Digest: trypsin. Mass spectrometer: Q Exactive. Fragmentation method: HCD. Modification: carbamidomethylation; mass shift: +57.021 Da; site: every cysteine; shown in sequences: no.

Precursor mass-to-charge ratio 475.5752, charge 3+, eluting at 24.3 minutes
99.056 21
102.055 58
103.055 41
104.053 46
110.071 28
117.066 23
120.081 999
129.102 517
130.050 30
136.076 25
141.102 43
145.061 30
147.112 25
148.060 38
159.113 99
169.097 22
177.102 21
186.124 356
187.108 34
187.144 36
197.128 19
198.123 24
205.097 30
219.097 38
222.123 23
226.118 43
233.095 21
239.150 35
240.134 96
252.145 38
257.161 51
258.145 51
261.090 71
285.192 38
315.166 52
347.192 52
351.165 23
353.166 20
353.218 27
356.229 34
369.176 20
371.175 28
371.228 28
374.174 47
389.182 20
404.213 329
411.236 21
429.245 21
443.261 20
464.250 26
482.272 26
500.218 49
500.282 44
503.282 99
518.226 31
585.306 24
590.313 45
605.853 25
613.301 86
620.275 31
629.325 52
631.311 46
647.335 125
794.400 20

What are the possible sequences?
EKMELFGSVGKAE 99%

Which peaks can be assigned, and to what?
[(102.055, "a1+"), (104.053, "imm(M)"), (117.066, "int(GS-CO)"), (120.081, "imm(F)"), (130.050, "y1-H2O+"), (145.061, "int(GS)"), (148.060, "y1+"), (159.113, "int(SV-CO)"), (169.097, "int(SV-H2O)"), (177.102, "int(FG-CO)"), (186.124, "int(GK)"), (187.108, "int(SV)"), (205.097, "int(FG)"), (219.097, "y2+"), (233.095, "int(ME-CO)"), (240.134, "b2-H2O+"), (252.145, "y5++"), (257.161, "int(GKA)"), (258.145, "b2+"), (261.090, "int(ME)"), (285.192, "int(VGK)"), (315.166, "y7-H2O++"), (347.192, "y3+"), (356.229, "int(VGKA)"), (371.175, "b3-H2O+"), (374.174, "int(MEL)"), (389.182, "b3+"), (404.213, "y4+"), (500.218, "b4-H2O+"), (503.282, "y5+"), (518.226, "b4+"), (590.313, "y6+"), (613.301, "b5-H2O+"), (629.325, "y7-H2O+"), (631.311, "b5+"), (647.335, "y7+"), (794.400, "y8+")]

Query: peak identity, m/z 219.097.
The signal at m/z 219.097 corresponds to y2+, namely the last 2 residues (AE), charge 1+.

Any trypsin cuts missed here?
The number of missed sites is 2: after K2 and K11.

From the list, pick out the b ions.
b2, b3, b4 and b5.

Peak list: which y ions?
y1, y2, y3, y4, y5, y6, y7 and y8.